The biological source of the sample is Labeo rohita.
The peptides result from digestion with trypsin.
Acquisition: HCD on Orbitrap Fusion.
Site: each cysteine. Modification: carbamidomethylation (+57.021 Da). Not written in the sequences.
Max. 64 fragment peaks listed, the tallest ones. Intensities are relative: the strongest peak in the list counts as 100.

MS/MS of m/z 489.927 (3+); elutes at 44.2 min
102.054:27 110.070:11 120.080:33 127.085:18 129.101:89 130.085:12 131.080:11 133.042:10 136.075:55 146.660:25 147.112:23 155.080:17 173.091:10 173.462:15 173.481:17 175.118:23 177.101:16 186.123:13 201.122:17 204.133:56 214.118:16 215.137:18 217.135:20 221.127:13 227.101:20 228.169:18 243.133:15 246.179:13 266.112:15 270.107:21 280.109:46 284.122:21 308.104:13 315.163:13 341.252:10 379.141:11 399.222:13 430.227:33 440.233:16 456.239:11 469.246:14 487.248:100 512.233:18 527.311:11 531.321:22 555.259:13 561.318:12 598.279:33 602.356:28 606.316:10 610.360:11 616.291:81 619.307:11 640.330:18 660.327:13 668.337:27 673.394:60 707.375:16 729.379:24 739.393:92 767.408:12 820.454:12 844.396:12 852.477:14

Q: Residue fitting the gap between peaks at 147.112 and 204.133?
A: The step is 57.021; glycine (G) has residue mass 57.021 and matches it.

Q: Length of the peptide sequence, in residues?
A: 14 residues long.

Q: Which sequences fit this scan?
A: VKIEGPDIEGPEGK
Assignment confidence: 99%
Other possibilities: none found

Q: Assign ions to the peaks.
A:
- y_1+, 147.112
- y_2+, 204.133
- y_4+, 430.227
- y_5+, 487.248
- y_6+, 616.291
- y_7+, 729.379
- y_8+, 844.396
- b_2+, 228.169
- b_3+, 341.252
- b_5+, 527.311
- b_7+, 739.393
- b_8+, 852.477
- y_1-H2O+, 129.101
- y_1-NH3+, 130.085
- y_2-H2O+, 186.123
- y_3-H2O+, 315.163
- y_6-H2O+, 598.279
- y_11-H2O++, 555.259
- int(EGP-H2O), 266.112
- int(GPD), 270.107
- int(EGP), 284.122
- int(PDIEG), 512.233
- E immonium, 102.054

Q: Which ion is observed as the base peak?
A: The peak at m/z 487.248 is assigned to y_5+, which represents the last 5 residues (GPEGK), charge 1+.

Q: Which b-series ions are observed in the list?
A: b2, b3, b5, b7 and b8.

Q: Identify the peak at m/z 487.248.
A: The ion at m/z 487.248 is y_5+, corresponding to the last 5 residues (GPEGK), charge 1+.

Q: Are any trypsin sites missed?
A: Yes: after K2 (1 in all).